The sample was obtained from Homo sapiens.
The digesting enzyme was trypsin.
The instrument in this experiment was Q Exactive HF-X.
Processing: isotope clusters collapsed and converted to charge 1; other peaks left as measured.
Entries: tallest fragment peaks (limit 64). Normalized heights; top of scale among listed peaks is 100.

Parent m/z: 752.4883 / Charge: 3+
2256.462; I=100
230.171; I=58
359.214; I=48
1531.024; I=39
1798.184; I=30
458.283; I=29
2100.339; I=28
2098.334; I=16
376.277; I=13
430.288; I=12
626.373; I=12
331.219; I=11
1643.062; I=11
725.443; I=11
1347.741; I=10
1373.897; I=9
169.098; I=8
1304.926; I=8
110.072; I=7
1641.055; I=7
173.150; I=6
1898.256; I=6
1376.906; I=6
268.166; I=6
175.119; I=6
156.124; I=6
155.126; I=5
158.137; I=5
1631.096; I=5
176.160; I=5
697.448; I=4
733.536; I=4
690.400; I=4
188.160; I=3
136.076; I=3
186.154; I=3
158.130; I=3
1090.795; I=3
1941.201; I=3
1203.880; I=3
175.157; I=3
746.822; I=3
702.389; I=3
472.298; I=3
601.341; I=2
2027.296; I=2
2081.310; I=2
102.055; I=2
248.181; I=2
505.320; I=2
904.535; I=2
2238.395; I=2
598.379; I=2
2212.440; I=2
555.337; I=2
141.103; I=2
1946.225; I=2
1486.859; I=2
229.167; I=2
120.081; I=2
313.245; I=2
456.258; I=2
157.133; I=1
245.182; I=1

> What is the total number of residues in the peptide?
Residue count: 12.

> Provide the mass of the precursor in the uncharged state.
Neutral mass = 3 × (m/z − 1.00728) = 2254.443 Da.

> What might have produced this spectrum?
- (+229.16)-EVPAVPETLK(+229.16)K(+229.16)K(+229.16), probability 0.99

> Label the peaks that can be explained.
230.17	intact tag
359.21	b1
1531.02	y7
1798.18	y10
458.28	b2
376.28	y1
430.29	a2
626.37	b4
331.22	a1
725.44	b5
1304.93	y5
268.17	int VPA
697.45	a5
733.54	y2
1090.80	y3
1203.88	y4
746.82	p-NH3+++
102.06	immonium E
598.38	a4
555.34	b3

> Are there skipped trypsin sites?
The count is 2, after K10 and K11.

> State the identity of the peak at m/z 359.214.
The signal at m/z 359.214 corresponds to b1, namely the first residue (E), charge 1+.